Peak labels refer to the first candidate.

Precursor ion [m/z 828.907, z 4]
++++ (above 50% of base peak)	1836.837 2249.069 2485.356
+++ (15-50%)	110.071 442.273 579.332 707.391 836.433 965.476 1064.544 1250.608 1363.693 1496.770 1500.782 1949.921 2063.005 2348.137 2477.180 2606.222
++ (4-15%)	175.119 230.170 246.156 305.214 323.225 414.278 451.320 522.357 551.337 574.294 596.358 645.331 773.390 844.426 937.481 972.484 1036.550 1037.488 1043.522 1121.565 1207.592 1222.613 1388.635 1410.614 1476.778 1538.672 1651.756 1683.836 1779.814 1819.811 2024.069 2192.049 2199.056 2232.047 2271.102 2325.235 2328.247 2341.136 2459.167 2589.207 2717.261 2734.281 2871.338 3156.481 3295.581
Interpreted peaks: no ion series assigned
Possible identities: none found

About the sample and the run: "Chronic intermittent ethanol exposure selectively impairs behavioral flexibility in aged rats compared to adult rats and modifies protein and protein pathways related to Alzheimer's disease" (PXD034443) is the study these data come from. This sample is of Rattus norvegicus origin. Recorded for this sample: material: hippocampus; time: aged (70 weeks old at start); tmt mix: ethanol gavage and water gavage rats; fraction: 17. The peptides result from digestion with trypsin. Which instrument? Q Exactive HF.